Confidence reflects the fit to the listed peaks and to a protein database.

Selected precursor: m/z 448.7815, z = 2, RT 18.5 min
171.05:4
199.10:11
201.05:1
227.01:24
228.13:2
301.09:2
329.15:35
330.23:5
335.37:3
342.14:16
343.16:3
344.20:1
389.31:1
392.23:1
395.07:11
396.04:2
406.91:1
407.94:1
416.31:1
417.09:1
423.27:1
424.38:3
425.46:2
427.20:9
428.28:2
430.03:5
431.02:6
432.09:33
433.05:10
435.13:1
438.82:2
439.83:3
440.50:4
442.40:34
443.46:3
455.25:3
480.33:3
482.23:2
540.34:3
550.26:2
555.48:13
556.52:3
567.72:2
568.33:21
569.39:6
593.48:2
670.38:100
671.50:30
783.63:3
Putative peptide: ILDIIPGR, very high, 99%
Modifications: none; Chemical formula: C41H73N11O11; Precursor error: -0.7 ppm; Share of listed intensity explained: 73%; From protein: Transaldolase (LEL_07293, A0A168FKJ7); Observed mass: 895.548 Da
What each peak is:
171.05:4 "?"
199.10:11 "a2"
201.05:1 "?"
227.01:24 "b2"
228.13:2 "?"
301.09:2 "?"
329.15:35 "y3"
330.23:5 "?"
335.37:3 "?"
342.14:16 "b3"
343.16:3 "?"
344.20:1 "?"
389.31:1 "?"
392.23:1 "?"
395.07:11 "?"
396.04:2 "?"
406.91:1 "?"
407.94:1 "?"
416.31:1 "?"
417.09:1 "?"
423.27:1 "?"
424.38:3 "?"
425.46:2 "?"
427.20:9 "a4"
428.28:2 "?"
430.03:5 "?"
431.02:6 "?"
432.09:33 "?"
433.05:10 "?"
435.13:1 "?"
438.82:2 "?"
439.83:3 "precursor-H2O++"
440.50:4 "?"
442.40:34 "y4"
443.46:3 "y4 13C"
455.25:3 "b4"
480.33:3 "?"
482.23:2 "?"
540.34:3 "a5"
550.26:2 "?"
555.48:13 "y5"
556.52:3 "y5 13C"
567.72:2 "?"
568.33:21 "b5"
569.39:6 "b5 13C"
593.48:2 "?"
670.38:100 "y6"
671.50:30 "y6 13C"
783.63:3 "y7"

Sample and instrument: Enzyme used for proteolysis: trypsin. Tandem mass spectra were obtained on LTQ Orbitrap. Fragment masses are of low resolution, good to about 0.5 m/z.